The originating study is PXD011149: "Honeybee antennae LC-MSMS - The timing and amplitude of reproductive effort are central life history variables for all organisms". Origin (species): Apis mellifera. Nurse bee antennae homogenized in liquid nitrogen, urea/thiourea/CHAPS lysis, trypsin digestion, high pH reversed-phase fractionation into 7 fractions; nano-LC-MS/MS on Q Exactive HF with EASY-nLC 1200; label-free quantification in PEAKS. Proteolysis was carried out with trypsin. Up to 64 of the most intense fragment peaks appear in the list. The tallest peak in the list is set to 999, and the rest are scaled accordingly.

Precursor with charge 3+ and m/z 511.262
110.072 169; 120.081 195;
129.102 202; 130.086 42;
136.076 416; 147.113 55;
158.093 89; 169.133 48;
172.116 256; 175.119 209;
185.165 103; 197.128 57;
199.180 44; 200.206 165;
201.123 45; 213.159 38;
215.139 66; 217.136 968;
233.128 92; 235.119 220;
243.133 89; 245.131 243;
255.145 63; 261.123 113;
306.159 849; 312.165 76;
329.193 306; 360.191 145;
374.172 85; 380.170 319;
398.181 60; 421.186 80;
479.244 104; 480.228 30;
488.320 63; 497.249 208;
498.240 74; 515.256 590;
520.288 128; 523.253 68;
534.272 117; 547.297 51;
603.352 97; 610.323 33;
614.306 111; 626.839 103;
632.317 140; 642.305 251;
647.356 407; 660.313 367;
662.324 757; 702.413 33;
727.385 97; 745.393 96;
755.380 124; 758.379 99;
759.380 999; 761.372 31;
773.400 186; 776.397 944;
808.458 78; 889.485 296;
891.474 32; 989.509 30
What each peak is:
m/z 175.12: y1 +R
m/z 329.19: y3 +GP
m/z 515.26: y5 +GE
m/z 662.32: y6 +F
m/z 759.38: y7 +P
m/z 235.12: b2 +HP
m/z 398.18: b3 +Y
m/z 497.25: b4 +V
m/z 660.31: b5 +Y
m/z 773.40: b6 +L
m/z 158.09: y1-NH3
m/z 255.15: y2-NH3
m/z 312.17: y3-NH3
m/z 380.17: b3-H2O
m/z 479.24: b4-H2O
m/z 642.31: b5-H2O
m/z 755.38: b6-H2O
m/z 632.32: a5
m/z 233.13: internal PY-CO
m/z 261.12: internal PY
m/z 360.19: internal PYV
m/z 523.25: internal PYVY
m/z 110.07: imm. H
m/z 120.08: imm. F
m/z 136.08: imm. Y
Top hit: HPYVYLPFGEGPR, probability 99%
Modifications: none
Elemental formula: C74H102N18O18
Monoisotopic mass: 1530.7619 Da
Explained intensity: 50%
Stretches of unproven order: H1-P2, G9-E10, G11-P12